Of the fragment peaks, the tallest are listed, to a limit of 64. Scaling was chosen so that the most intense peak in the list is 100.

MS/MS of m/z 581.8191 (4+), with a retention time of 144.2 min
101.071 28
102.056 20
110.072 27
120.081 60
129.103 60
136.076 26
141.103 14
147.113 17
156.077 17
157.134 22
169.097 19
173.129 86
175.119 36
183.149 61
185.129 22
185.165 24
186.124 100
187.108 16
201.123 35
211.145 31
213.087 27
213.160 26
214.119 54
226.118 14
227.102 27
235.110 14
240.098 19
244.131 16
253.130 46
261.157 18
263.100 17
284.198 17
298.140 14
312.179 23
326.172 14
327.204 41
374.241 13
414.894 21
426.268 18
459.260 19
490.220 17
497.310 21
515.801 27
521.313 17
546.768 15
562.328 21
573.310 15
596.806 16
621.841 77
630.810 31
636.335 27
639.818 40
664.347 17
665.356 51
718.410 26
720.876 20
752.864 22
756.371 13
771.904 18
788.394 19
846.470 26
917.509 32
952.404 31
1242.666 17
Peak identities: 101.071 is imm. Q, 102.056 is imm. E, 110.072 is imm. H, 175.119 is y1, 186.124 is a2, 214.119 is b2, 284.198 is int(LVA), 312.179 is y2, 326.172 is int(PDI), 327.204 is b3, 414.894 is y11(3+), 426.268 is b4, 459.260 is y8(2+), 497.310 is b5, 515.801 is y9(2+), 562.328 is y4, 573.310 is y10(2+), 621.841 is y11(2+), 665.356 is y12(2+), 718.410 is y6, 720.876 is y13-NH3(2+), 846.470 is y7, 917.509 is y8, 1242.666 is y11
Possible identities: {"NVLVALEQQSPDIAQGVHLHR": 0.99}
Modified residues: none; Error: +3.3 ppm; Explained intensity: 42%; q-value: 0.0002; From protein: S-adenosylmethionine synthase (MAT1A, E1C735); Residues: 106-126; Neutral mass: 2323.247 Da; Cleavage: one end was not made by the enzyme; Order not fixed by the main ion series: N1-V2, L6-Q9, G16-V17, H18-L19

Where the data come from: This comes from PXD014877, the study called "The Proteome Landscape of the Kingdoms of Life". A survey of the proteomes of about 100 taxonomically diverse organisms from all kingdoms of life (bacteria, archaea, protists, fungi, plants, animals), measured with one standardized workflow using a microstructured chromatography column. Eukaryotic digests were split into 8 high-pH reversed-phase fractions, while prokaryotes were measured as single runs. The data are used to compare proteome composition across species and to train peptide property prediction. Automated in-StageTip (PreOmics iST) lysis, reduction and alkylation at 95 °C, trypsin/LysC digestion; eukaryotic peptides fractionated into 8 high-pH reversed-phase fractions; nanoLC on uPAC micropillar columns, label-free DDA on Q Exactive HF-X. Experimental condition: organism: Gallus gallus; fraction: high-pH fraction 7. Cleaved with trypsin. The fragmentation method was HCD.